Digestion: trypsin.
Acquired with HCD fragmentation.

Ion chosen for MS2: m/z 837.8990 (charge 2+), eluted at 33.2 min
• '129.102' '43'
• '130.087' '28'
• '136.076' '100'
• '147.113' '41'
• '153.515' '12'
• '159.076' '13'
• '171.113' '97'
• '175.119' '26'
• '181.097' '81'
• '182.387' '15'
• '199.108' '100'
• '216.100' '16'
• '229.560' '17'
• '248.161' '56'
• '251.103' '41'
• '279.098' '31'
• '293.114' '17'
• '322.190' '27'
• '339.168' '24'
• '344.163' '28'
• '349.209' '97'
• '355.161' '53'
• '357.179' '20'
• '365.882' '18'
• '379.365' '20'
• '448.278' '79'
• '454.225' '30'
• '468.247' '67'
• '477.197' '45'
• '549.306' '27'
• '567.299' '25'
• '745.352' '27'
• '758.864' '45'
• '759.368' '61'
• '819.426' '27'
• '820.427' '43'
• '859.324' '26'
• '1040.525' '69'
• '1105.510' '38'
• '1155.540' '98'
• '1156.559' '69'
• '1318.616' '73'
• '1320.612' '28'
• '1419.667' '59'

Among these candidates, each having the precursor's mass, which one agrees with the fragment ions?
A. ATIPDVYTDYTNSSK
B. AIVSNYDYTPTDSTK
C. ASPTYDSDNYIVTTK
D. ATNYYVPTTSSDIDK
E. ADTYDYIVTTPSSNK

Choice C, ASPTYDSDNYIVTTK. The matched b and y ions number 1 for A, 2 for B, 10 for C, 1 for D and 1 for E.

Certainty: firm
Peak annotations:
mz,ion
199.108,internal PT
136.076,imm. Y
349.209,y3
171.113,internal PT-CO
181.097,internal PT-H2O
448.278,y4
1318.616,y11
1040.525,y9
468.247,y8-H2O 2+
759.368,y13 2+ 13C
1419.667,y12
248.161,y2
477.197,internal PTYD
758.864,y13 2+
129.102,y1-H2O
147.113,y1
251.103,internal YD-CO
279.098,internal YD
130.087,y1-NH3
339.168,b4-H2O
357.179,b4
159.076,b2